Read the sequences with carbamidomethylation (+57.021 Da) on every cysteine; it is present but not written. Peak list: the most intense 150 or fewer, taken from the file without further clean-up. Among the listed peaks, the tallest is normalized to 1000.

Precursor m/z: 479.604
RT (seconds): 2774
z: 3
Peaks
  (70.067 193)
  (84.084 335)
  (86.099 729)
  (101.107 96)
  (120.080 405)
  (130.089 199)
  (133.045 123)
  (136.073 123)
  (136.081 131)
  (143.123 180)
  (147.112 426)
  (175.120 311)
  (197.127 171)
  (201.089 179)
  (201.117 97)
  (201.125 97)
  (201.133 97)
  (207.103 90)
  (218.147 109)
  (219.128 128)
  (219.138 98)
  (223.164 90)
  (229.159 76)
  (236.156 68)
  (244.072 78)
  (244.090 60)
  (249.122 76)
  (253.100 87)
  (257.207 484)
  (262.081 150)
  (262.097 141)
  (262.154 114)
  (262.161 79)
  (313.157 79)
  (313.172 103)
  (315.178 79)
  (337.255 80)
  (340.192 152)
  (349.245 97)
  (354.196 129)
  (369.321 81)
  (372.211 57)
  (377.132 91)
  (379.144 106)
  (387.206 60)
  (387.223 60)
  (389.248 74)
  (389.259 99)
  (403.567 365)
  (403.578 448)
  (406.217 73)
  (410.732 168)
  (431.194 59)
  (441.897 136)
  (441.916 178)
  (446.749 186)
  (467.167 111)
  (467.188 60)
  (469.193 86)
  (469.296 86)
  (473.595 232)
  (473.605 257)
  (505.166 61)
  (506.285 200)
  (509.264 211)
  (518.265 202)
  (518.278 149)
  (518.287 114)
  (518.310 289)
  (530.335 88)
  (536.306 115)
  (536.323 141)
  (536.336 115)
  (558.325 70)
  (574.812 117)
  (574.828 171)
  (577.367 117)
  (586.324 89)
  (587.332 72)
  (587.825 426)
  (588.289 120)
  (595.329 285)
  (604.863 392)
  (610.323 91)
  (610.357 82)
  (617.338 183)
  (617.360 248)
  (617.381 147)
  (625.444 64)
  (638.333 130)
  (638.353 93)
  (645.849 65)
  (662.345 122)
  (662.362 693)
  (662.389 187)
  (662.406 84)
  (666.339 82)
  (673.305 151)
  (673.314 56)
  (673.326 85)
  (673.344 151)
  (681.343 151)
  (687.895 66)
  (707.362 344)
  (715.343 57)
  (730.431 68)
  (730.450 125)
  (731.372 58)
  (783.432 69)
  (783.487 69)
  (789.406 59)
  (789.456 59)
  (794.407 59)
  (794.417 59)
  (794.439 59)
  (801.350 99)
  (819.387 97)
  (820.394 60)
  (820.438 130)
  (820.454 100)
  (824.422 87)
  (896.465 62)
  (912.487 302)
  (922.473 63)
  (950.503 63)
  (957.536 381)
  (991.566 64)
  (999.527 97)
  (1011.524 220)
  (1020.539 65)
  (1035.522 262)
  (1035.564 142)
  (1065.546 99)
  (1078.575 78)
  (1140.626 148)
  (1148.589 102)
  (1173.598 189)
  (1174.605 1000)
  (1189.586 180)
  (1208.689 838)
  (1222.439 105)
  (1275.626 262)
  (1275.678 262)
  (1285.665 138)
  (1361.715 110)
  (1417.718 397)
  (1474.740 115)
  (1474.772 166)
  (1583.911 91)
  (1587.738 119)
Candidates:
  LDHNRAISQLAAK | 99%
Modifications: none
Share of listed intensity explained: 24%
Cleavages seen: 10 of 12
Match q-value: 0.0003
Measured neutral mass: 1435.790 Da
Stretches of unproven order: N4-A6
Peak identities: Imm-L/I (86.099); Imm-K (101.107); y_1 (147.112); a_2 (201.125); y_2 (218.147); y_11+++ (403.567); b_7++ (410.732); precursor-H2O+++ (473.605); b_9-H2O++ (509.264); b_9++ (518.265); y_5 (530.335); y_10++ (536.323); b_10++ (574.812); b_11++ (610.323); y_6 (617.360); b_12++ (645.849); y_12++ (662.362); b_6 (707.362); y_7 (730.450); b_7 (820.438); b_9 (1035.522); y_11 (1208.689)

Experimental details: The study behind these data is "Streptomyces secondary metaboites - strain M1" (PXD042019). Taxonomy: Streptomyces globisporus. A Streptomyces globisporus isolate (strain M1) from the rhizosphere of a traditional medicinal plant was characterised as a source of antimicrobial secondary metabolites. Its intracellular proteome from mycelium of a three-day broth culture was profiled by a single label-free shotgun proteomics run. Conditions of this sample: strain: M1 (rhizosphere isolate); material: mycelium (intracellular proteins); time: 3 days; extract: tryptic/Lys-C peptides of TCA-precipitated protein. Digestion enzyme: trypsin. Run on TripleTOF 5600.